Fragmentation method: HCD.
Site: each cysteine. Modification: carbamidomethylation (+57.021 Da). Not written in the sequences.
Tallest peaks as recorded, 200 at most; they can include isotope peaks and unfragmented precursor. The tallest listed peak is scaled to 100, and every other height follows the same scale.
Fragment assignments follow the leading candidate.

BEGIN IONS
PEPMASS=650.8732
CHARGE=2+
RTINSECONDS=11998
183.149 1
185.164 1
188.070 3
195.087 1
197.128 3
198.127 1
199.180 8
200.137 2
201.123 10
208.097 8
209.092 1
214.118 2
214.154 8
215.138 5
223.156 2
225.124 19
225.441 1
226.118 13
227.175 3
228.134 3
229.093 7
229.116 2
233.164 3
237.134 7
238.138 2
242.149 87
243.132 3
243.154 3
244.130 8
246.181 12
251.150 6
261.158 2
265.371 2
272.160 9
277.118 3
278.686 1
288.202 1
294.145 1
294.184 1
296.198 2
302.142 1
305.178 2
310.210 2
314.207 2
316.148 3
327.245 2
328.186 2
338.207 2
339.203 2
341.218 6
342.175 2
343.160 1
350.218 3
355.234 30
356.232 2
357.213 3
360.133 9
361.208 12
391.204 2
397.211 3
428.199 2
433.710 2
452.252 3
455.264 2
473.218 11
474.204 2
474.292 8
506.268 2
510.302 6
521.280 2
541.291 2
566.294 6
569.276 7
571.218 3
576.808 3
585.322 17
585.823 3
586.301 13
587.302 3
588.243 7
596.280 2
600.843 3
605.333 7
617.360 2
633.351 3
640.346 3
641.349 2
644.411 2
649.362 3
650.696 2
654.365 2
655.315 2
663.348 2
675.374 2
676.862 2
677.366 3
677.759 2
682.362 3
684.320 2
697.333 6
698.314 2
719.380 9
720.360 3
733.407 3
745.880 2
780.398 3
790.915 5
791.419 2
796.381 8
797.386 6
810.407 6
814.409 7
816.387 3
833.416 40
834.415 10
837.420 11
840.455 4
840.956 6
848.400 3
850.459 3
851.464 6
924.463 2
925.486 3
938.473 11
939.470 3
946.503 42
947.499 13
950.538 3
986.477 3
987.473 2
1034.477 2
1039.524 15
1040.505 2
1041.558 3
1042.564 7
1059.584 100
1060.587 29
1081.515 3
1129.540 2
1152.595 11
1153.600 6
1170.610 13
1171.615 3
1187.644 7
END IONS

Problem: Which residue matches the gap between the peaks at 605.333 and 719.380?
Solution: Spacing 114.047 -> asparagine (N), residue mass 114.043.

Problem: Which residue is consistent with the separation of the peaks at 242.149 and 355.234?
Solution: The gap equals 113.085 and corresponds to leucine or isoleucine (L/I), which has a residue mass of 113.084.

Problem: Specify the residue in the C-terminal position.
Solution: V, that is, valine.

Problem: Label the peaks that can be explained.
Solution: y9 at 1059.584 | b2 at 242.149 | y8 at 946.503 | y7 at 833.416 | b3 at 355.234 | y9 13C at 1060.587 | b2-NH3 at 225.124 | y10-H2O^2 at 585.322 | y8 13C at 947.499 | y10-NH3 at 1170.610 | y2 at 246.181 | y3 at 361.208 | int. INNM at 473.218 | y7 13C at 834.415 | int. LD-CO at 201.123 | int. NNM at 360.133 | y6 at 719.380 | y4 at 474.292 | int. LI-CO at 199.180 | a2 at 214.154 | int. DK at 244.130 | int. NN at 229.093 | y9-NH3 at 1042.564 | y5 at 605.333 | y10 at 1187.644 | int. LIN at 341.218 | int. LI at 227.175 | y10-H2O^2 13C at 585.823 | y7-NH3 at 816.387 | y10-NH3 13C at 1171.615 | b2 13C at 243.154 | int. IN at 228.134 | int. LDK at 357.213 | b3-NH3 at 338.207 | int. LD at 229.116 | int. LINN at 455.264 | int. INN at 342.175 | int. NMLD at 474.204 | int. IN-CO at 200.137

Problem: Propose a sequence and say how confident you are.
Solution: IQLINNMLDKV
Estimated confidence: confident

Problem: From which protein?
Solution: Phosphoglycerate kinase 1 (PGK1, P00558), residues 221 to 231.

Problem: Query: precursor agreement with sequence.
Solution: Calculation gives m/z 650.8683, hence an error of +7.5 ppm.